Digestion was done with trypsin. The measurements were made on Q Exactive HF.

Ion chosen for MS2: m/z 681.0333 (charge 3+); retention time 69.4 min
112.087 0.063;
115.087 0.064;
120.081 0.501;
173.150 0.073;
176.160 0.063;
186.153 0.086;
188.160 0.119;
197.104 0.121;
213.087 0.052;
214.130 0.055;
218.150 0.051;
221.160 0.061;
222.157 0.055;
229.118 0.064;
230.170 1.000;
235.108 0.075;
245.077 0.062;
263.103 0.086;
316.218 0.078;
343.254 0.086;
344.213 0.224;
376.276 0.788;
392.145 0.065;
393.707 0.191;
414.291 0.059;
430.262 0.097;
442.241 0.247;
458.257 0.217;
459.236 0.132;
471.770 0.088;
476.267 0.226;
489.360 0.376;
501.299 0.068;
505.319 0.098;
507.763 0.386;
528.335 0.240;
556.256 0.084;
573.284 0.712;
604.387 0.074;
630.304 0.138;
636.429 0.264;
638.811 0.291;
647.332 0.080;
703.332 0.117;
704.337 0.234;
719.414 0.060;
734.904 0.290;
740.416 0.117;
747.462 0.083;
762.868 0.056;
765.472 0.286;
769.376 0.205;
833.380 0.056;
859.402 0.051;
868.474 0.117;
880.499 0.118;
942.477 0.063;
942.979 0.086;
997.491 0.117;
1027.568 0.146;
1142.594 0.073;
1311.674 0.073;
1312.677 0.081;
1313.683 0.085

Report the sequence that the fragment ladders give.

At charge 3+, a precursor m/z of 681.0333 gives a neutral mass of 2040.078 Da.

y series, C-terminal residue first, counted from water plus a proton (19.018):
y1 376.276: +357.258 = K(+229.16)
y2 489.360: +113.084 = L/I
y3 636.429: +147.069 = F
y4 765.472: +129.043 = E
y5 880.499: +115.027 = D
y6 1027.568: +147.069 = F
y7 1142.594: +115.026 = D
From the end of the y ladder to the whole peptide (MH+): 898.49 = a gap that this step does not resolve

The b series is read from the N-terminus and starts from a proton (1.007):
b1 344.213: +343.206 = N with the terminal +229.16
b2 458.257: +114.044 = N
b3 573.284: +115.027 = D
b4 630.304: +57.020 = G

b 630.304 plus y 1142.594 differs from the neutral mass plus two protons by 269.19 = a gap that could be L/I + R

Combined: [+229.1629]-NNDG[269.19]DFDEFLK[+229.1629]. These steps give only the mass of each gap. Each L may be isoleucine.

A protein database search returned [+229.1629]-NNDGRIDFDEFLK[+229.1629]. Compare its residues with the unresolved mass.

The gap of 269.19 is RI, calculated 269.185.
Total: 2040.068 Da calculated, 2040.078 Da from the precursor.

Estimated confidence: 99%
Fragment matches:
230.170: whole tag
376.276: y1
573.284: b3
120.081: imm(F)
507.763: b7^2
489.360: y2
638.811: b9^2
734.904: y10^2
765.472: y4
636.429: y3
442.241: int DGRI
344.213: b1
458.257: b2
769.376: b5-NH3
393.707: b5^2
1027.568: y6
630.304: b4
880.499: y5
703.332: b10^2
997.491: b7-NH3
430.262: a2
263.103: int DF
556.256: b3-NH3
747.462: y4-H2O
316.218: a1
235.108: int DF-CO
1142.594: y7
392.145: int FDE
229.118: int ID
112.087: imm(R-NH3)
245.077: int DE
214.130: int GR
Probable second peptide in the scan: [+229.1629]-IANPDQLLTQDVEK[+229.1629] (3+, m/z 681.39): b2 414.291, y2 505.319, b3 528.335, y3 604.387, y4 719.414, b5 740.416, b6 868.474